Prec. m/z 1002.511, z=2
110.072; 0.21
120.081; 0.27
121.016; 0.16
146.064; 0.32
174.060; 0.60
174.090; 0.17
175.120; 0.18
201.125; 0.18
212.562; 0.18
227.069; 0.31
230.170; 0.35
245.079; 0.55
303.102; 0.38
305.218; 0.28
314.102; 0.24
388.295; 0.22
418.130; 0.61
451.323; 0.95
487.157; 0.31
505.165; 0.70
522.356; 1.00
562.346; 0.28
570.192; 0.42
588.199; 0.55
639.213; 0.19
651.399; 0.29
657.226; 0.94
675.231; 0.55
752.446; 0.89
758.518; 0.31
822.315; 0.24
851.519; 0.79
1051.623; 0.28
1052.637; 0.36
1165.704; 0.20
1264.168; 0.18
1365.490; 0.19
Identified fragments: immonium F 120.08, a1 146.06, b1 174.06, int. TV 201.13, int. ED-H2O 227.07, int. ED 245.08, b2 303.10, whole tag 305.22, b3 418.13, y1 451.32, b4-H2O 487.16, b4 505.17, y2 522.36, b5-H2O 588.20, y3 651.40, b6-H2O 675.23, y4 752.45, y5 851.52, y7 1051.62
Call: [Acetyl]-MEDSTSFITVVTEAK[TMTpro]
Est. probability: 90%
Modified residues: acetylation on the N-terminus and a TMTpro tag on K15
Chemical formula: C81[13C]7H143N17[15N]2O31S
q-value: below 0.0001
Protein: Oxysterol-binding protein 2 (Osbp2, Q5QNQ6)
Observed mass: 2003.007 Da

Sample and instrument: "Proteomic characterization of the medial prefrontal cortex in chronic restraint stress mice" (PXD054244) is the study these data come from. Species sampled: Mus musculus. Sample conditions: material: medial prefrontal cortex. For digestion, trypsin was used. Instrument used: Orbitrap Fusion Lumos.